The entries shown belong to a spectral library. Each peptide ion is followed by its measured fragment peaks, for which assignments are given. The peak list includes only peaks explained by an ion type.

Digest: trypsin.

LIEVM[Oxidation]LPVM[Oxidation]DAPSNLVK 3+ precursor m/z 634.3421
129.101	14	y1-H2O
147.112	13	y1
227.175	25	b2
329.202	11	y6^2
376.153	27	int(EVM[Oxidation])
412.219	19	int(PSNL)
459.191	23	int(PVM[Oxidation]D)
489.237	20	int(IEVM[Oxidation])
593.810	20	y11^2
602.321	32	b5
657.393	100	y6
715.405	40	b6
728.424	32	y7
843.459	43	y8
926.496	22	y9-CH4SO
990.493	34	y9
1122.612	26	y11-CH4SO
1186.616	27	y11
Reliability: 99%